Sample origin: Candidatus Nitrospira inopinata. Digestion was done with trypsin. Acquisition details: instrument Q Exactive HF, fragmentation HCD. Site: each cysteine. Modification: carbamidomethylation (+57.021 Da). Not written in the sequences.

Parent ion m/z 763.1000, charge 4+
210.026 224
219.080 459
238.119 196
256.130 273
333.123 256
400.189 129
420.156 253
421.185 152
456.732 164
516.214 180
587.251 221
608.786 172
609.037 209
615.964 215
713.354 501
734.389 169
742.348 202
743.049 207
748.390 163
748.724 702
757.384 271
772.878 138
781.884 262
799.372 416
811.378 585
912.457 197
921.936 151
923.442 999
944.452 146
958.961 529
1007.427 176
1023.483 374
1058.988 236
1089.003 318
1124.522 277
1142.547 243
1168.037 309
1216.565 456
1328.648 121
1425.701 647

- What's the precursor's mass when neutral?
  3048.371 Da, found by subtracting 1.00728 from the m/z and multiplying the difference by 4.

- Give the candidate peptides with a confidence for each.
  SMNSPTPSAMEAPADHPSVTELGPHMMAR [secure, 99%]

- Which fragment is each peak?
  y17²⁺ (923.442) | y13 (1425.701) | y23³⁺ (811.378) | y18²⁺ (958.961) | y13²⁺ (713.354) | b2 (219.080) | y23²⁺ (1216.565) | y7 (799.372) | y19²⁺ (1023.483) | y20²⁺ (1089.003) | y22²⁺ (1168.037) | y21²⁺ (1124.522) | internal PSA (256.130) | y14²⁺ (781.884) | b3 (333.123) | b4 (420.156) | y10 (1142.547) | internal PSAMEA (587.251) | y17³⁺ (615.964) | y6 (742.348) | y8 (912.457) | internal PSA-H2O (238.119) | internal PSAME (516.214) | y8²⁺ (456.732) | internal PADH (421.185) | y14-H2O²⁺ (772.878) | y7²⁺ (400.189) | y12 (1328.648)